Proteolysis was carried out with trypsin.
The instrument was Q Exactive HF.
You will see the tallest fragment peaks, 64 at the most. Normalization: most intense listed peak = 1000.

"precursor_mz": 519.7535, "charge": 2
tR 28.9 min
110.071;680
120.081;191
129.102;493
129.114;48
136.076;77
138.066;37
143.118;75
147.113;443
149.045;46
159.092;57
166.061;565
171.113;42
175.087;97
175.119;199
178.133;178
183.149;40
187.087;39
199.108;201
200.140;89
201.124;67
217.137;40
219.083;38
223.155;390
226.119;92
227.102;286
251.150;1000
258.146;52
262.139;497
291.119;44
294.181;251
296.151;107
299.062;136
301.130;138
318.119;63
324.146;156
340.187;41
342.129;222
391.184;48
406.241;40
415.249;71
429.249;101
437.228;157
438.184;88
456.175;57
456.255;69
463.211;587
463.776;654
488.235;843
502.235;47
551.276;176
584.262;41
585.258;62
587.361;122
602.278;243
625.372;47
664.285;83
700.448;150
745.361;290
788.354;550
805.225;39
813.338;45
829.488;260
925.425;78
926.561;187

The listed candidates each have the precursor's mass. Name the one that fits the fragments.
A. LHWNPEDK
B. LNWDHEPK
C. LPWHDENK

Candidate A. Per candidate, the matched b and y ions number 10 for A, 3 for B and 3 for C.

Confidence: firm
Fragment assignments: {"y1": 147.113, "y2": 262.139, "y3": 391.184, "y4": 488.235, "y5": 602.278, "y6": 788.354, "y7^2": 463.211, "b2": 251.150, "b3": 437.228, "b4": 551.276, "y1-H2O": 129.102, "y5-H2O": 584.262, "b7-NH3^2": 438.184, "a2": 223.155, "PE-CO internal": 199.108, "PE internal": 227.102, "HW-CO internal": 296.151, "WN internal": 301.130, "HW internal": 324.146, "PED internal": 342.129, "NPED internal": 456.175, "imm H": 110.071, "imm W": 159.092}
Probable second peptide in the scan: IPELNKVAR, 2+, precursor 520.32. Ions: y1 175.119, b3 340.187, y5 587.361, y6 700.448, y7 829.488